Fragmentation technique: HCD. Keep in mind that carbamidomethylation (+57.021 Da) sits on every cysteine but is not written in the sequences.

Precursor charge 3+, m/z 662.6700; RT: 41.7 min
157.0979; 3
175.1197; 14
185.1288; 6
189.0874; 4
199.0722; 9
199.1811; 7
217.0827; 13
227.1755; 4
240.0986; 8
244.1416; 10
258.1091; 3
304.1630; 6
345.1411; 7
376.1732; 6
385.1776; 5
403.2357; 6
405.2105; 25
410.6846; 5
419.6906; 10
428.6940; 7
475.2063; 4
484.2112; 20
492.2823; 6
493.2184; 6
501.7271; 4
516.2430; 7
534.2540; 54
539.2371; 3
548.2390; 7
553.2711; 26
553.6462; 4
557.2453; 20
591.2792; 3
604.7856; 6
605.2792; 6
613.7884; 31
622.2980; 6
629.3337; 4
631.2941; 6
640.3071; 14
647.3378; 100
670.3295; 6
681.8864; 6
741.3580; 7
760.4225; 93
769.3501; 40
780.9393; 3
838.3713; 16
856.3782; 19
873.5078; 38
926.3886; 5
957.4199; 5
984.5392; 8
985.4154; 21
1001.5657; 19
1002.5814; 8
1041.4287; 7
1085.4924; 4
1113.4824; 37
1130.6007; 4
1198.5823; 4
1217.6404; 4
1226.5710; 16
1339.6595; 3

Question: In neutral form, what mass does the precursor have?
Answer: Subtract 1.00728 from the m/z and multiply the result by 3: 1984.988 Da.

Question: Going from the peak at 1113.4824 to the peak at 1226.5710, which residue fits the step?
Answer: They sit 113.0886 apart, and that matches leucine or isoleucine (L/I) (residue mass 113.0841).

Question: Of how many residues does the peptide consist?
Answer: Length: 17 residues.

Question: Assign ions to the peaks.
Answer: 175.1197: y1+, 189.0874: int SE-CO, 199.0722: int SE-H2O, 199.1811: int LL-CO, 217.0827: int SE, 227.1755: int LL, 240.0986: int EQ-H2O, 244.1416: b2+, 258.1091: int EQ, 304.1630: y2+, 345.1411: int SEQ, 376.1732: b7-H2O++, 385.1776: b7++, 405.2105: y3+, 419.6906: b8-H2O++, 428.6940: b8++, 484.2112: b9-H2O++, 492.2823: y8-H2O++, 493.2184: b9++, 516.2430: y4-H2O+, 534.2540: y4+, 548.2390: b10-H2O++, 553.2711: b5+, 557.2453: b10++, 604.7856: b11-H2O++, 605.2792: b11-NH3++, 613.7884: b11++, 622.2980: b6-H2O+, 629.3337: y5-H2O+, 640.3071: b6+, 647.3378: y5+, 670.3295: b12++, 741.3580: a7+, 760.4225: y6+, 769.3501: b7+, 838.3713: b8-H2O+, 856.3782: b8+, 873.5078: y7+, 984.5392: y8-NH3+, 1001.5657: y8+, 1085.4924: a10+, 1113.4824: b10+, 1130.6007: y9+, 1217.6404: y10+, 1226.5710: b11+, 1339.6595: b12+

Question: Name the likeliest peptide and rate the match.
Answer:
1. RSPPDSESEQLLLETER | very strong

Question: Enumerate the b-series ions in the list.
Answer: b2, b5, b6, b7, b8, b9, b10, b11 and b12.